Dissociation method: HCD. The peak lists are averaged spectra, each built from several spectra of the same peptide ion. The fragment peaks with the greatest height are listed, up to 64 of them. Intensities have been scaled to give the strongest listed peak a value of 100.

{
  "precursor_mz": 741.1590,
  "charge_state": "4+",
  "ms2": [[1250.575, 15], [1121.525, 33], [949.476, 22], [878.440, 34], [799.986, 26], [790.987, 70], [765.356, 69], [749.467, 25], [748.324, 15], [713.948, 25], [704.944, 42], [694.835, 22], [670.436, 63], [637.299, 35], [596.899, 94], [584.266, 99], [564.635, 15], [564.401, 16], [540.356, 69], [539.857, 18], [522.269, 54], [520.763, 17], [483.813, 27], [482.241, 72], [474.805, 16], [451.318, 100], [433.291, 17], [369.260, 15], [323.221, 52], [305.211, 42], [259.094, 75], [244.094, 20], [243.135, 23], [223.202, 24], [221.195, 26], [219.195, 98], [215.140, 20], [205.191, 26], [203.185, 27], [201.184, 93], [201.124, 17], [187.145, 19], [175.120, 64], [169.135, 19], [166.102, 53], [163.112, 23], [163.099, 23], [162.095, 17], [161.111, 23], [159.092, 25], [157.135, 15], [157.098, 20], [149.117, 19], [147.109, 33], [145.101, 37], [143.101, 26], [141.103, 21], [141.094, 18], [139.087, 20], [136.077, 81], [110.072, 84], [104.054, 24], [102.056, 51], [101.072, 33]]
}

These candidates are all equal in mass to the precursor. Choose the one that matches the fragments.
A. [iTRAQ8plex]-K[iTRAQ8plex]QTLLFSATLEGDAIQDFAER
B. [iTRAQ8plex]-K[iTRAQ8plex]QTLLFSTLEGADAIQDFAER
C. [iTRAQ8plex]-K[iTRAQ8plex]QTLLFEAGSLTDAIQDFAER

A; [iTRAQ8plex]-K[iTRAQ8plex]QTLLFSATLEGDAIQDFAER. b and y ions matched in the spectrum: 17 for A, 13 for B and 12 for C.

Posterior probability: 99%
Annotated peaks:
immonium Q: 101.072
immonium E: 102.056
y1: 175.120
internal GDA: 244.094
whole tag: 305.211
b1^2+: 369.260
b2^2+: 433.291
b3-18^2+: 474.805
b3^2+: 483.813
y4: 522.269
b4^2+: 540.356
b5^2+: 596.899
y5: 637.299
b6^2+: 670.436
b7-18^2+: 704.944
b7^2+: 713.948
y6-17: 748.324
b8^2+: 749.467
y6: 765.356
b9-18^2+: 790.987
b9^2+: 799.986
y7: 878.440
y8: 949.476
y10: 1121.525
y11: 1250.575